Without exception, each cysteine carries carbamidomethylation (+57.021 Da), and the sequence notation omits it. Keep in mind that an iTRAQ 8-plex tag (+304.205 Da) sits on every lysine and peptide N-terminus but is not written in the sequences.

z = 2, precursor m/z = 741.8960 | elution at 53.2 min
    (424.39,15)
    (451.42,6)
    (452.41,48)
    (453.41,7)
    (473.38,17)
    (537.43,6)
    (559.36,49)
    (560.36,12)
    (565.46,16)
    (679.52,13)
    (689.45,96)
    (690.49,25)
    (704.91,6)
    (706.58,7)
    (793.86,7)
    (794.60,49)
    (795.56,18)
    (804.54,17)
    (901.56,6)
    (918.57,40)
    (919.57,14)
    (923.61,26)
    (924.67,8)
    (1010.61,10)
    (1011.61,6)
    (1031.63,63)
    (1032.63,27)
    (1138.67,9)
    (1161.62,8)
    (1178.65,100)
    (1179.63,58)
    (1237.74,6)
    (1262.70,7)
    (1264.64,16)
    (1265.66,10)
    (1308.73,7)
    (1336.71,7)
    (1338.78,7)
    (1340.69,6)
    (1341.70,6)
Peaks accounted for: 424.39 = a1, 452.41 = b1, 453.41 = b1 isotope, 473.38 = y4, 537.43 = a2, 565.46 = b2, 679.52 = b3, 689.45 = y6, 690.49 = y6 isotope, 794.60 = b4, 795.56 = b4 isotope, 804.54 = y7, 901.56 = y8-NH3, 918.57 = y8, 919.57 = y8 isotope, 1010.61 = b6, 1011.61 = b6 isotope, 1031.63 = y9, 1032.63 = y9 isotope, 1138.67 = b7, 1237.74 = b8, 1308.73 = b9
Peptide: FLNDSEQVAR
Conf.: 0.98
Modifications: only the fixed ones | Explained intensity: 60% | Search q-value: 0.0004 | From protein: Transmembrane and ubiquitin-like domain-containing protein 1 (Tmub1, Q53AQ4) | Protein positions: 108-117

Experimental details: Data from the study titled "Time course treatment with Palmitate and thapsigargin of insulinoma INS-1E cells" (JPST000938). Sample source (organism): Rattus rattus. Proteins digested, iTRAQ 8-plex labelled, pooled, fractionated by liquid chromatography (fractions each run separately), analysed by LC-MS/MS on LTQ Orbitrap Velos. The sample: material: INS-1E insulinoma cells; strain: INS-1E. Protein digestion was performed with trypsin. Peptides were fragmented with CID and the spectra were recorded on LTQ Orbitrap Velos. Fragments were measured at unit resolution, so match them within 0.5 m/z.